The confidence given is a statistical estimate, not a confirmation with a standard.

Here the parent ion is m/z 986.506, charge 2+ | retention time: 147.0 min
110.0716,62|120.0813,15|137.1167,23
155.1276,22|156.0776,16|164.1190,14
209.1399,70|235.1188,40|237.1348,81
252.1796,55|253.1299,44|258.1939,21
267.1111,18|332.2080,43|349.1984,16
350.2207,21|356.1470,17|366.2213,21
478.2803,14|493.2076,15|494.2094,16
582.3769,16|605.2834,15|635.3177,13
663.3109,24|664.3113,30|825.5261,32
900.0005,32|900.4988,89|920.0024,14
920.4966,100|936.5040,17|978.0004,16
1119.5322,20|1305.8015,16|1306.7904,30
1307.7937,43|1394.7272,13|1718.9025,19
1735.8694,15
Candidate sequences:
1. HVIQTLSQEFALSQHPH (0.90)
Formula: C88H134N26O26 | Calculated mass: 1970.9963 Da | Matched intensity: 38% | Backbone bonds with an ion: 6 of 16 | Protein match: Protein VAC14 homolog (VAC14, Q08AM6) | Protein positions: 51-67 | Measured neutral mass: 1970.997 Da | Residues whose order the peaks leave open: H1-V2, T5-L12, S13-H15
Interpreted peaks:
ion	m/z
imm(H)	110.0716
imm(F)	120.0813
y1	156.0776
a2	209.1399
y2-H2O	235.1188
b2	237.1348
y2	253.1299
b3-H2O	332.2080
b3	350.2207
b4	478.2803
y5	605.2834
precursor-NH3^2	978.0004
y15	1735.8694

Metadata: Organism(s): Homo sapiens. Sample details: material: formalin-fixed paraffin-embedded tumor tissue; clinical group: diffuse large B-cell lymphoma; mixed: patient tumor and super-SILAC cell line standard; extract: tryptic peptides, strong anion exchange fractionation. Fragmentation was carried out by HCD.